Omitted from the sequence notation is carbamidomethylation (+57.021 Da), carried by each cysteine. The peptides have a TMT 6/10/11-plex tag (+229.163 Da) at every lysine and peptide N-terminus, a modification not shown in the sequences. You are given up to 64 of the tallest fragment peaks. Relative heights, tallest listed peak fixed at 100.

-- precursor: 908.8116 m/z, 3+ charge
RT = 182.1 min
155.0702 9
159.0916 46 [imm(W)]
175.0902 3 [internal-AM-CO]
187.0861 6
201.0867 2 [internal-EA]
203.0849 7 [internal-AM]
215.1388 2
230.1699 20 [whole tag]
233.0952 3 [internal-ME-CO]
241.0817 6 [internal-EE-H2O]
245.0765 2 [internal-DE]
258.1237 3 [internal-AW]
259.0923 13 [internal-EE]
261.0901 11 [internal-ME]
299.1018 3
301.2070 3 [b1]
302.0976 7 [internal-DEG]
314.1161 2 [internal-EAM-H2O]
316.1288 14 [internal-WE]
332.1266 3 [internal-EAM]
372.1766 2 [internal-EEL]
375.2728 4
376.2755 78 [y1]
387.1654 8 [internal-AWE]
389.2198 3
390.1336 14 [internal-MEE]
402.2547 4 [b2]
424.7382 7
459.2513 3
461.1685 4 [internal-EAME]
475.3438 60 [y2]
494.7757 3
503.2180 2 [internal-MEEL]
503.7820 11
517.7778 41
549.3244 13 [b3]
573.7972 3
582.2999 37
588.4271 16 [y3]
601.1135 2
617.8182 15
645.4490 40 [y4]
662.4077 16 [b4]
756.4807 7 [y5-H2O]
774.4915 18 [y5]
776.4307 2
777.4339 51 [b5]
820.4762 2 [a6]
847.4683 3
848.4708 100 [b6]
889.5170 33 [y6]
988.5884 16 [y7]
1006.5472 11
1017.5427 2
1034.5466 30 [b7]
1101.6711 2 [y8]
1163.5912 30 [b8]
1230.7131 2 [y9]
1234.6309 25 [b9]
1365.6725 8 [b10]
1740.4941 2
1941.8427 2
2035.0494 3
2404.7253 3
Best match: ATFLDAWEAMEELVDEGLVK (confident)
Mods: only the fixed ones
Monoisotopic mass: 2723.4134 Da
Matched intensity: 81%
Cleavages seen: 19 of 19
Stretches of unproven order: none

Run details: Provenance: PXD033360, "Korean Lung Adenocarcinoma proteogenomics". organism=Homo sapiens. Cleavage enzyme: trypsin. Instrument = Q Exactive; fragmentation = HCD.